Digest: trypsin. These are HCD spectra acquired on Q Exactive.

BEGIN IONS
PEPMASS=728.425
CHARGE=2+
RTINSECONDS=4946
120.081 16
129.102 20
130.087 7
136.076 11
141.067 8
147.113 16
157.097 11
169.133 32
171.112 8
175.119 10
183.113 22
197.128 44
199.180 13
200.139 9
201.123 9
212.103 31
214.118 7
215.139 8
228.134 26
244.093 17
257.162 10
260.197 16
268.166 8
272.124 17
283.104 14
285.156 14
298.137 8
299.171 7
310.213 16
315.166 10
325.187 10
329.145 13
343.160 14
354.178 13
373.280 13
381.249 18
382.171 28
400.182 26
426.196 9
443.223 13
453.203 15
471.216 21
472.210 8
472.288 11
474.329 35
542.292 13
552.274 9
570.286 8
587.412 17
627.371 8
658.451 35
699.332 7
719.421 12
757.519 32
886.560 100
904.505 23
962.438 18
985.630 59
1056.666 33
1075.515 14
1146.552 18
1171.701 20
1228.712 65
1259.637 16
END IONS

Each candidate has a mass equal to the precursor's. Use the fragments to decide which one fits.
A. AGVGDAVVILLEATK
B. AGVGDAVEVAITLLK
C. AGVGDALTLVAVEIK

Which one? B, AGVGDAVEVAITLLK.

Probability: 99%
Marked peaks: 129.102 (y1-H2O) | 130.087 (y1-NH3) | 147.113 (y1) | 157.097 (int GV) | 171.112 (int AV) | 197.128 (int IT-H2O) | 200.139 (a3) | 214.118 (int GVG) | 215.139 (int IT) | 228.134 (b3) | 244.093 (int GDA) | 257.162 (a4) | 260.197 (y2) | 272.124 (int VGD) | 285.156 (b4) | 329.145 (int GVGD) | 343.160 (int VGDA) | 373.280 (y3) | 382.171 (b5-H2O) | 400.182 (b5) | 443.223 (a6) | 471.216 (b6) | 474.329 (y4) | 542.292 (a7) | 552.274 (b7-H2O) | 570.286 (b7) | 587.412 (y5) | 658.451 (y6) | 699.332 (b8) | 719.421 (prec-H2O²⁺) | 757.519 (y7) | 886.560 (y8) | 985.630 (y9) | 1056.666 (y10) | 1171.701 (y11) | 1228.712 (y12)